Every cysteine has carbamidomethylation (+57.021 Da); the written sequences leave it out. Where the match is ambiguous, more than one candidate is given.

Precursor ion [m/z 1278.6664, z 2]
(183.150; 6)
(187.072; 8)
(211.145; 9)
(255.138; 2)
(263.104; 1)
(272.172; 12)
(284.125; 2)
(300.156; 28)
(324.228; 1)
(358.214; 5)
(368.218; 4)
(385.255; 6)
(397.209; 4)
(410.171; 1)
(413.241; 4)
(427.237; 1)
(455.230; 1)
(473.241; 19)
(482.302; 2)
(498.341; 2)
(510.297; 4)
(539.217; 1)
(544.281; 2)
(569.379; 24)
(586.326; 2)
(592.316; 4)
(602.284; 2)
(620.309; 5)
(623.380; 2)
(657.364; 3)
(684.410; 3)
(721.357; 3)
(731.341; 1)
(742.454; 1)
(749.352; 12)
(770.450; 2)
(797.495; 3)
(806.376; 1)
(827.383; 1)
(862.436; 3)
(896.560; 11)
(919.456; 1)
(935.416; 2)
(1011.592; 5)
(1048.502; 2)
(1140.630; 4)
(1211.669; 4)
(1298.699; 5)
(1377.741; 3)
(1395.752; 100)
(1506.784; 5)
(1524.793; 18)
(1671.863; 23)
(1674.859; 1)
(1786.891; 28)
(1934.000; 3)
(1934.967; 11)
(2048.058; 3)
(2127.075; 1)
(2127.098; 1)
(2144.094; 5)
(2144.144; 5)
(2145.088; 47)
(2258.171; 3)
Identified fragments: 183.150 internal LP-CO, 187.072 b2, 211.145 internal LP, 263.104 internal FD, 272.172 y2, 300.156 b3, 324.228 internal ILP, 358.214 internal PLF, 385.255 y3, 410.171 internal FDF, 413.241 b4, 473.241 internal PLFD, 482.302 a5, 498.341 y4, 510.297 b5, 539.217 internal FDFE, 569.379 y5, 620.309 internal PLFDF, 623.380 b6, 684.410 y6, 742.454 a7, 749.352 internal PLFDFE, 770.450 b7, 797.495 y7, 896.560 y8, 1011.592 y9, 1140.630 y10, 1211.669 y11, 1298.699 y12, 1377.741 y13-H2O, 1395.752 y13, 1506.784 y14-H2O, 1524.793 y14, 1671.863 y15, 1786.891 y16, 2127.075 y19-NH3, 2144.094 y19
Possible identities:
- GEILPLFDFEPSAEDVLDALLPR	confident
PTMs: none; Chemical formula: C118H182N26O37; Calculated monoisotopic mass: 2555.3159 Da; Error: +0.9 ppm; Intensity explained: 77%; Protein: ATP synthase gamma chain (atpG, A0ABY3YY62); Residues: 211-233; Taxon: Streptomyces rimosus; Observed mass: 2555.318 Da; Order taken from the database: G1-E2, P22-R23

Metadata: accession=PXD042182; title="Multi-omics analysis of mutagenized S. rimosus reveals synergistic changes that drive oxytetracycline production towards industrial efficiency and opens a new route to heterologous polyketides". The sample was taken from Streptomyces rimosus subsp. rimosus. Proteins were cut into peptides with trypsin. Instrument: Q Exactive HF. Fragment m/z values are singly charged equivalents where a charge could be assigned, and as recorded otherwise.